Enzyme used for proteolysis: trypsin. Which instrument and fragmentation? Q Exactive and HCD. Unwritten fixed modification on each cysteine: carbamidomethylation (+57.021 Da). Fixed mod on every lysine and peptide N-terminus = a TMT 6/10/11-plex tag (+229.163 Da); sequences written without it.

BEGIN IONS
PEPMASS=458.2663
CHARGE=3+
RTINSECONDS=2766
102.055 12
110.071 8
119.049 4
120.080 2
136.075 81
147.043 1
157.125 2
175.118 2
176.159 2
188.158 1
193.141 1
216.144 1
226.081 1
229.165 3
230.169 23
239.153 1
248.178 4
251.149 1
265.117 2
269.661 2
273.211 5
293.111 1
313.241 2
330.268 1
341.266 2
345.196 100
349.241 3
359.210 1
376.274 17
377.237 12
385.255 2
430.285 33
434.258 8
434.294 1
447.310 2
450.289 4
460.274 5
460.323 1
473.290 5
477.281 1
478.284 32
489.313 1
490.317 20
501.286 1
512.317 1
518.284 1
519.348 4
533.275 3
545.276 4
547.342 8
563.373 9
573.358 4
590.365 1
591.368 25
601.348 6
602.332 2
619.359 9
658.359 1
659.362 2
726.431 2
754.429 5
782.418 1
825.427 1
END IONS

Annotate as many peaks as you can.
immonium E 102.055, immonium F 120.080, immonium Y 136.075, whole tag 230.169, int(YE-CO) 265.117, int(YE) 293.111, a1 349.241, y1 376.274, b1 377.237, a2 450.289, b2-H2O 460.274, y2-NH3 473.290, b2 478.284, y2 490.317, a3 563.373, b3-H2O 573.358, b3 591.368, y3-H2O 601.348, y3-NH3 602.332, y3 619.359, a4 726.431, b4 754.429, y4 782.418

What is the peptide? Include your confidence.
FTLYENK
Est. probability: 0.99

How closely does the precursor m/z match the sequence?
The calculated m/z is 458.2674, so the error is -2.4 ppm.

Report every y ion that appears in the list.
y1, y2, y3 and y4.